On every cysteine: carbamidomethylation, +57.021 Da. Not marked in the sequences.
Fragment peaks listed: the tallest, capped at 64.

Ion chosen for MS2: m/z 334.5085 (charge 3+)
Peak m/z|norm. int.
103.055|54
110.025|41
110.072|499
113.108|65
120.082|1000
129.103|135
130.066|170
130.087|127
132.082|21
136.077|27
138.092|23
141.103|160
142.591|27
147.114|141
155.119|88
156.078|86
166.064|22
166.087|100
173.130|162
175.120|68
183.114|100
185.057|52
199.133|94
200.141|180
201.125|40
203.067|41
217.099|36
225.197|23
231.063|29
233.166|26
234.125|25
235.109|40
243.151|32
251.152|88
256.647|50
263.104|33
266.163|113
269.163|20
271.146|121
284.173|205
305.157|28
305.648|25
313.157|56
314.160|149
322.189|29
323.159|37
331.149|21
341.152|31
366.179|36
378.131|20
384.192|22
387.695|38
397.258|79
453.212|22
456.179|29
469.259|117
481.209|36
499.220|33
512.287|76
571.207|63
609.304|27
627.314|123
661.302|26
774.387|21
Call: NLFDDLHK, 0.99
Modified residues: none
Formula: C45H68N12O14
Error: +5.9 ppm
Explained intensity: 63%
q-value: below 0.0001
Protein: Dolichyl-diphosphooligosaccharide--protein glycosyltransferase subunit 1 (OST1, A0A1D8PK87)
Protein's organism: Candida albicans
Order not shown by the fragments: N1-L2
Peak assignments: imm. H = 110.072, imm. F = 120.082, y1-H2O = 129.103, y1-NH3 = 130.087, y2 2+ = 142.591, y1 = 147.114, y3 2+ = 199.133, a2 = 200.141, internal DD-CO = 203.067, internal DD = 231.063, internal FD-CO = 235.109, internal LH = 251.152, y4 2+ = 256.647, internal FD = 263.104, y2-H2O = 266.163, y2 = 284.173, y5-H2O 2+ = 305.157, y5-NH3 2+ = 305.648, y5 2+ = 314.160, internal DLH = 366.179, internal FDD = 378.131, y6 2+ = 387.695, y3 = 397.258, internal DDLH = 481.209, y4 = 512.287, y5-H2O = 609.304, y5 = 627.314, y6 = 774.387

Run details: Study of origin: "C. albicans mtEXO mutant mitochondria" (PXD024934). The analysed material came from Candida albicans. The sample: material: isolated mitochondria; extract: FASP trypsin digest. Enzyme: trypsin. Instrument: LTQ Orbitrap Elite, HCD.